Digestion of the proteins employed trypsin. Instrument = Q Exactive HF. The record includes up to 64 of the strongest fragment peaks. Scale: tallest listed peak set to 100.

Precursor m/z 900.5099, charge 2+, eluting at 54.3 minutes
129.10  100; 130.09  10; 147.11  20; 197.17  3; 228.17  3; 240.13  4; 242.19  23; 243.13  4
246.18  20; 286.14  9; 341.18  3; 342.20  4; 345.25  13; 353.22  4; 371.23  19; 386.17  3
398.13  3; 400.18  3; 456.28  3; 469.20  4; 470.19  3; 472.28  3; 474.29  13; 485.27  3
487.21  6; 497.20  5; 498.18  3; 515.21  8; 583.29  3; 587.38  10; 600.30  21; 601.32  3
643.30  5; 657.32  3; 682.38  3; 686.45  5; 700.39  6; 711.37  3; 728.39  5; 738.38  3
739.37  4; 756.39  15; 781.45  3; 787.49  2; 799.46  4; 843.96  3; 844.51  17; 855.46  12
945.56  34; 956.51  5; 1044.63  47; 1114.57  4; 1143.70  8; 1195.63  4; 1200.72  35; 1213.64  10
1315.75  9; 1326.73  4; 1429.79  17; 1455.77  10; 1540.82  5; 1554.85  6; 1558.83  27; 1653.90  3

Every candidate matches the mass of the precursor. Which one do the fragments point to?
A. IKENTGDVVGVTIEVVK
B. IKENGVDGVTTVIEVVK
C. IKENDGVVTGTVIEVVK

Select C (IKENDGVVTGTVIEVVK). Matched b and y ions: 21 for A, 23 for B and 31 for C.

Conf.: 99%
Labelled peaks:
ion	m/z
y1-H2O	129.10
y1-NH3	130.09
y1	147.11
y2-H2O	228.17
b2	242.19
internal IE	243.13
y2	246.18
internal VIE	342.20
y3	345.25
b3-H2O	353.22
b3	371.23
internal NDGV	386.17
y4-H2O	456.28
y4	474.29
b4	485.27
internal KEND	487.21
y5	587.38
b5	600.30
b6	657.32
y6	686.45
b14 2+	728.39
b7-H2O	738.38
b7-NH3	739.37
b7	756.39
y7	787.49
y16 2+	843.96
y8	844.51
b8	855.46
y9	945.56
b9	956.51
y10	1044.63
b11	1114.57
y11	1143.70
b12-H2O	1195.63
y12	1200.72
b12	1213.64
y13	1315.75
b13	1326.73
y14	1429.79
b14	1455.77
y15-H2O	1540.82
b15	1554.85
y15	1558.83
b16	1653.90